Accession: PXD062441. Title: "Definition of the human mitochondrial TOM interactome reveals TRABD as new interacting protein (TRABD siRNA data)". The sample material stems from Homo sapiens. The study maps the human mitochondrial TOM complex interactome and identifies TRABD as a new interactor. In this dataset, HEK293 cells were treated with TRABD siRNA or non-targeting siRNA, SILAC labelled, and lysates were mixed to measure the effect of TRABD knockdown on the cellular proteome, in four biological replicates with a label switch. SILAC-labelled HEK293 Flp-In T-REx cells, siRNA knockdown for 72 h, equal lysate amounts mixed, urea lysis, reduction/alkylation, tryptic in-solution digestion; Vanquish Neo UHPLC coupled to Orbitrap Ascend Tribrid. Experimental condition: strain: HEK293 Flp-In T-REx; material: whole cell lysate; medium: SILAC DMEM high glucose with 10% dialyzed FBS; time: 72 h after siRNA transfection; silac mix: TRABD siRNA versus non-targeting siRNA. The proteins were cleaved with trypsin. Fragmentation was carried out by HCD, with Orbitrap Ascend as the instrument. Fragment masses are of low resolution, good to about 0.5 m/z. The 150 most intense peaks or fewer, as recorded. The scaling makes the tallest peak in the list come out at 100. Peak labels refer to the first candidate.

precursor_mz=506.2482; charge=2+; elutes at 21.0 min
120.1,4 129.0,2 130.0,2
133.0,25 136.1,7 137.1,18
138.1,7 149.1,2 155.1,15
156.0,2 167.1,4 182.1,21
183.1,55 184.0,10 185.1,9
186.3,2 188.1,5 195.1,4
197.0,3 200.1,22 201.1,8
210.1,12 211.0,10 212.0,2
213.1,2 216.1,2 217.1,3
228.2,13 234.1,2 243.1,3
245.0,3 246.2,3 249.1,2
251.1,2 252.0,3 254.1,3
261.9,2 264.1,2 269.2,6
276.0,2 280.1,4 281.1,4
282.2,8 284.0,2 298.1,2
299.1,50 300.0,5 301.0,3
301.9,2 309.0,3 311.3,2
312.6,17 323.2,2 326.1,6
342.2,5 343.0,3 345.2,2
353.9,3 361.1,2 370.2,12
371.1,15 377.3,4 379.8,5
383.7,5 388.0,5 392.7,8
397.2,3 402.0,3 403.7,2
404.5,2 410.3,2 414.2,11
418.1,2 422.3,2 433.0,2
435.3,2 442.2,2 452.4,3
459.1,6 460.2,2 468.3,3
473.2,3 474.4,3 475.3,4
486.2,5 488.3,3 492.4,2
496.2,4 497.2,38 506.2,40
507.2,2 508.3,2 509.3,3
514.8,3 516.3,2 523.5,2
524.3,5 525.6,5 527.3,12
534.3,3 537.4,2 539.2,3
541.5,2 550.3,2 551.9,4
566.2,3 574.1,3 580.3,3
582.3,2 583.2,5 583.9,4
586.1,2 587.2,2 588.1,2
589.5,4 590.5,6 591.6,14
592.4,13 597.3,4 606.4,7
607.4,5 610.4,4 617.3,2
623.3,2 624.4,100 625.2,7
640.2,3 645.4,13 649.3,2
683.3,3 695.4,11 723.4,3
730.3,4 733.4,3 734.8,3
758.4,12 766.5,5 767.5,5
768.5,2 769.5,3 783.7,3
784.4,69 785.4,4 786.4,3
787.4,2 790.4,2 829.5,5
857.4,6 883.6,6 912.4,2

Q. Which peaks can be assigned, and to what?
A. y1 +R(+10.01) at 185.1 | y2 +N at 299.1 | y3 +D at 414.2 | y4 +L at 527.3 | y5 +P at 624.4 | y5(2+) at 312.6 | y6 +C(+57.02) at 784.4 | b2 +QV at 228.2 | y4-18 at 509.3 | y5-18 at 606.4 | b2-18 at 210.1 | b3-18 at 370.2 | b3-17 at 371.1 | b5-18 at 580.3 | b6-18 at 695.4 | a2 at 200.1 | p-18(2+) at 497.2 | y5 isotope at 625.2 | y6 isotope at 785.4

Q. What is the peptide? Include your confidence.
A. QVC(+57.02)PLDNR(+10.01) (0.99)

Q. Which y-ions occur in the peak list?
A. y1, y2, y3, y4, y5 and y6.

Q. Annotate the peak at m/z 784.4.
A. You are looking at y6 at m/z 784.4, which corresponds to the last 6 residues (CPLDNR), charge 1+.

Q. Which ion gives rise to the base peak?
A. m/z 624.4 corresponds to y5, i.e. the last 5 residues (PLDNR), charge 1+.